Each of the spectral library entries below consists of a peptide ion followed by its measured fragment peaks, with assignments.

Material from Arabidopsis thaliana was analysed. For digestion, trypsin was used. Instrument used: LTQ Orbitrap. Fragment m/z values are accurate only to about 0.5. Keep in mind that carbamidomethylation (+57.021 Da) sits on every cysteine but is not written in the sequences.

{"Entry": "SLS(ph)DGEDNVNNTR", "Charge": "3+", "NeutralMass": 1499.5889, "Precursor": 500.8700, "msms": [[201.1, 4.1, "b2"], [252.4, 5.0], [276.2, 8.7, "y2"], [390.4, 8.7, "y3"], [401.1, 4.6], [408.1, 4.9], [417.0, 5.0], [423.7, 18.0], [427.5, 8.9], [435.6, 5.1], [443.1, 4.6], [449.5, 6.2], [450.4, 13.3, "b9-H3PO4^2+"], [451.5, 9.4], [452.1, 88.8], [457.1, 4.9], [462.4, 22.5], [466.4, 10.9], [467.5, 22.8], [468.3, 38.2, "prec-H3PO4^3+"], [469.3, 5.1], [471.1, 56.3], [471.8, 12.4], [473.2, 5.0], [473.9, 3.9], [475.6, 26.8], [476.8, 22.3], [477.8, 4.4], [481.5, 5.3, "y8^2+"], [482.5, 4.2], [483.6, 26.0], [485.2, 53.5], [486.6, 20.2], [487.4, 21.2], [489.2, 79.7], [490.2, 10.2], [491.2, 100.0], [492.1, 6.8], [507.2, 4.3, "b10-H3PO4^2+"], [522.0, 6.7], [553.1, 4.2], [559.0, 8.8], [575.7, 4.2], [579.2, 9.5], [593.5, 5.0], [602.5, 5.5], [603.4, 7.4, "y5"], [608.5, 70.4], [609.5, 7.9], [611.9, 4.2], [613.2, 5.3, "b11^2+"], [634.6, 7.3], [640.6, 9.1], [641.6, 3.9], [642.4, 9.8], [650.1, 4.1], [650.8, 5.4, "y11^2+"], [669.1, 5.7, "b6"], [699.4, 3.9], [797.3, 9.0], [800.2, 11.8, "b8-H3PO4"], [881.2, 4.5], [898.2, 33.0, "b8"], [899.3, 9.5, "b8 iso1"]]}
Conf.: 0.90
Could also be: S(ph)LSDGEDNVNNTR [0.10]

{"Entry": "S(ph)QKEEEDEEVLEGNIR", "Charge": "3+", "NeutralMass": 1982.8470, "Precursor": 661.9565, "msms": [[351.5, 3.4], [402.4, 7.3, "y3"], [442.3, 3.3, "y4-NH3"], [459.3, 94.0, "y4"], [460.3, 13.9, "y4 iso1"], [543.7, 5.4, "b9-H3PO4^2+"], [547.9, 5.6], [554.5, 6.3], [563.4, 14.9], [564.0, 14.4, "y14^3+"], [584.6, 9.4], [587.8, 3.3], [588.4, 62.0, "y5"], [589.4, 9.7, "y5 iso1"], [593.1, 47.3, "b9^2+ or b10-H3PO4^2+"], [593.8, 19.5], [594.5, 3.8], [596.7, 4.2], [597.4, 3.7], [603.3, 38.7], [604.0, 25.0], [605.3, 4.2], [612.5, 90.9], [613.4, 20.1], [623.3, 13.9], [624.1, 6.6], [628.4, 6.1], [629.1, 15.8], [629.9, 3.9], [633.4, 10.5, "b10-H2O^2+"], [640.8, 5.2], [642.2, 48.9, "b10^2+"], [642.9, 16.1], [643.9, 7.5], [644.5, 3.8], [650.0, 58.3, "b11-H3PO4^2+"], [652.3, 4.6], [684.8, 6.7], [698.6, 20.9, "b11^2+"], [699.4, 15.4], [701.4, 41.0, "y6"], [702.4, 9.2, "y6 iso1"], [705.2, 3.6], [714.5, 62.2, "b12-H3PO4^2+"], [716.3, 3.5, "y12^2+"], [717.3, 5.4], [742.9, 7.0, "b13-H3PO4^2+"], [754.2, 12.0], [755.0, 3.7], [763.4, 100.0, "b12^2+"], [764.4, 8.6], [791.6, 5.6], [792.4, 6.3], [799.6, 3.5], [800.6, 10.7, "y7"], [811.3, 5.1, "b6"], [848.9, 9.6, "b14^2+"], [856.6, 3.3, "b15-H3PO4^2+"], [905.6, 22.7, "b15^2+"], [1093.3, 3.9], [1094.3, 13.9], [1095.2, 4.0], [1184.3, 7.0, "b9"], [1283.4, 6.5, "b10"]]}
Conf.: 0.99

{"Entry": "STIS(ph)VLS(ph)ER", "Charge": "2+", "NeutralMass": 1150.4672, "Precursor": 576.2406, "msms": [[175.2, 1.3], [284.0, 2.4], [304.3, 3.3, "y2"], [338.9, 1.7], [373.3, 4.2, "y3-H3PO4"], [433.6, 8.5, "y7-H3PO4^2+"], [434.4, 1.8], [439.0, 1.1], [440.9, 1.3], [451.6, 1.4], [452.2, 5.5, "b4-NH3"], [469.5, 3.7], [470.2, 10.7, "b5-H3PO4"], [471.2, 24.6, "y3"], [472.3, 2.4, "y3 iso1"], [474.3, 1.5], [478.5, 14.3], [482.2, 12.4, "y7^2+"], [483.9, 1.2], [486.4, 16.1, "y4-H3PO4"], [487.3, 1.4, "y4-H3PO4 iso1"], [494.5, 1.5], [509.3, 3.9], [518.2, 20.6], [518.9, 7.3], [524.0, 1.5], [527.3, 100.0, "prec-H3PO4^2+"], [528.5, 1.4], [532.8, 1.4], [536.7, 1.9], [537.5, 1.3], [543.4, 7.0], [544.7, 1.7], [547.4, 4.9], [549.9, 1.6], [552.0, 4.2], [554.0, 1.1], [556.4, 1.5], [558.4, 15.6], [565.2, 2.1], [567.4, 7.3], [583.2, 4.6], [635.5, 2.1], [639.3, 1.5], [645.6, 1.3], [652.7, 1.4], [654.4, 2.7], [663.2, 1.5], [669.5, 1.4], [681.3, 3.2, "b6"], [682.4, 1.9, "b6 iso1"], [683.4, 3.4, "y5"], [710.7, 1.4], [748.6, 1.1], [750.2, 1.5], [751.2, 1.8], [752.3, 4.8, "y6-H3PO4"], [796.4, 1.4], [802.3, 2.0], [850.3, 12.8, "y6"], [851.3, 2.5, "y6 iso1"], [865.5, 2.0, "y7-H3PO4"], [879.2, 2.4], [963.2, 4.6]]}
Conf.: 0.99

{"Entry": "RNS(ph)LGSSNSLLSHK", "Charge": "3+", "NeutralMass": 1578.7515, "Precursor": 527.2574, "msms": [[225.2, 1.3], [271.1, 2.5, "b2"], [299.6, 1.8], [311.1, 1.3], [333.9, 1.7], [340.1, 2.8, "b3-H3PO4"], [353.4, 2.0], [371.3, 3.1, "y3"], [399.8, 1.3], [426.1, 2.2], [429.3, 1.6], [434.4, 3.4], [443.5, 7.2], [453.2, 3.4, "b4-H3PO4"], [462.0, 2.6], [464.1, 1.3], [466.3, 2.5, "y4-H2O"], [468.0, 1.2], [469.1, 1.6], [474.2, 1.3], [477.1, 2.4], [478.0, 2.4], [478.9, 2.6], [480.1, 1.5], [482.0, 1.5], [483.1, 8.1, "b9-H2O^2+"], [484.3, 10.0, "y4"], [485.4, 3.7, "y4 iso1"], [486.8, 1.4], [489.0, 32.5], [490.7, 1.4], [492.3, 8.2, "b9^2+"], [494.3, 7.5], [495.0, 100.0, "prec-H3PO4^3+"], [499.5, 1.5], [501.2, 1.4], [503.2, 19.1], [504.9, 1.3], [506.4, 1.6], [507.6, 1.6], [509.3, 6.4], [510.1, 4.5], [513.1, 1.7], [515.6, 23.4, "y10^2+"], [518.0, 3.7], [518.8, 1.4], [556.6, 1.5], [571.8, 2.9, "y11^2+"], [597.3, 6.1], [598.5, 2.6], [608.4, 2.8, "b5"], [633.5, 1.5], [640.0, 2.9], [666.7, 1.3], [668.5, 1.6], [677.4, 3.4], [678.2, 1.6], [684.4, 3.2], [685.7, 1.5], [717.6, 2.5, "b13^2+"], [726.5, 1.5], [798.5, 2.2], [799.4, 1.4], [818.4, 1.3]]}
Conf.: 0.95

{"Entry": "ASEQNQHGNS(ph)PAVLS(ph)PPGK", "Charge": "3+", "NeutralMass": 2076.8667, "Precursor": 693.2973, "msms": [[398.3, 13.4, "y4 or b7^2+"], [473.3, 11.4, "y9^2+"], [474.0, 4.0], [509.3, 4.8], [518.4, 11.1, "b10-H3PO4^2+"], [565.3, 9.0, "y5"], [580.3, 6.5, "y6-H3PO4"], [584.1, 3.6], [592.6, 21.0], [593.7, 17.7], [602.4, 11.6, "b12-H3PO4^2+"], [622.4, 3.7], [628.2, 7.4], [629.0, 3.4], [634.2, 5.7], [634.9, 2.9], [636.0, 6.6], [640.8, 6.9], [642.6, 10.0], [643.5, 11.6], [644.8, 15.8], [645.5, 3.9], [648.5, 3.2], [649.5, 5.2], [650.4, 3.7], [651.6, 11.2, "b12^2+ or b13-H3PO4^2+"], [652.4, 5.5], [654.8, 23.3], [655.5, 9.9], [660.7, 100.0, "prec-H3PO4^3+"], [661.4, 29.6], [662.1, 4.3], [663.1, 3.3], [664.0, 5.5], [666.3, 3.4], [669.2, 6.5], [675.2, 6.0], [676.0, 3.7], [677.0, 6.4], [678.3, 22.6, "y6"], [679.3, 8.3, "y6 iso1"], [680.5, 3.0], [681.4, 5.8], [682.1, 3.6], [683.2, 2.8], [708.5, 6.0, "b14-H3PO4^2+"], [742.8, 3.0], [748.4, 3.2], [777.4, 9.9, "y7"], [778.4, 3.9, "y7 iso1"], [783.1, 5.9], [791.7, 6.3], [792.5, 5.1], [795.5, 3.1], [832.2, 8.1, "y15^2+ or b15-H2O^2+"], [887.2, 4.0], [888.4, 2.9], [945.5, 6.9, "y9"], [946.5, 3.4, "y9 iso1"], [951.8, 3.2], [961.5, 2.9], [966.4, 3.4], [1035.3, 7.3], [1186.5, 5.2]]}
Conf.: 0.95